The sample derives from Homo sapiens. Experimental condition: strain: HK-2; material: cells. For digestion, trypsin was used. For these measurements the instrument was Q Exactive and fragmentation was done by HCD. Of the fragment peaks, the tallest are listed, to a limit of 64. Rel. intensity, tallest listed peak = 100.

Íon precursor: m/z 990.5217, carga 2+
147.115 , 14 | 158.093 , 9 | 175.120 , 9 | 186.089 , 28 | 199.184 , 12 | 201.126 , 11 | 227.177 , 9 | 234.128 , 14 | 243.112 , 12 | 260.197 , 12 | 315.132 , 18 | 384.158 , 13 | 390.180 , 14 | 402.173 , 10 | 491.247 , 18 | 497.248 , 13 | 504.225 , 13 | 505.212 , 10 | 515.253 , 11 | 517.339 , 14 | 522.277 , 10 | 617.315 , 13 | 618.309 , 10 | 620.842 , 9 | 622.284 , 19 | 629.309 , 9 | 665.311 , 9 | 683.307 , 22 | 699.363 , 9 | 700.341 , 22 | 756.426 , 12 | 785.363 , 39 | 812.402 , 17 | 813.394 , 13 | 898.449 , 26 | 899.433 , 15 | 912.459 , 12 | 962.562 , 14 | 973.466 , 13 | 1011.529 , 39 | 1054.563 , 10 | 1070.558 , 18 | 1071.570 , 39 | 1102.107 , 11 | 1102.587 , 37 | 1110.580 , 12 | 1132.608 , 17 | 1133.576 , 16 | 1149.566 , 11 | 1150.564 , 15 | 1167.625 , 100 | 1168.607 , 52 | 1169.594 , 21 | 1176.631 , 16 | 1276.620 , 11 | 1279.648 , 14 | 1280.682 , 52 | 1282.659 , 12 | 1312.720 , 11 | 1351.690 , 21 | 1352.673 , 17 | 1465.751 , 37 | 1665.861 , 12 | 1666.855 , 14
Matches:
* NAESLNAIGVLIYMDQTK - confident
Calculated mass: 1979.0034 Da
Precursor error: +12.9 ppm
Explained intensity: 49%
Cleavages seen: 12 of 17
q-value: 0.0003
Protein match: Transferrin receptor protein 1 (TFRC, P02786)
Protein's organism: Homo sapiens
Observed mass: 1979.029 Da
Cleavage: one end was not made by the enzyme
Matched peaks: 147.12 -> y1; 158.09 -> a2; 186.09 -> b2; 199.18 -> internal-LI-CO; 201.13 -> internal-SL; 227.18 -> internal-LI; 315.13 -> b3; 384.16 -> b4-H2O; 491.25 -> y4; 497.25 -> b5-H2O; 515.25 -> b5; 622.28 -> y5; 683.31 -> b7-NH3; 700.34 -> b7; 785.36 -> y6; 813.39 -> b8; 898.45 -> y7; 1011.53 -> y8; 1110.58 -> y9; 1150.56 -> y10-NH3; 1167.63 -> y10; 1280.68 -> y11; 1465.75 -> y13; 1665.86 -> y15; 1666.86 -> y15+i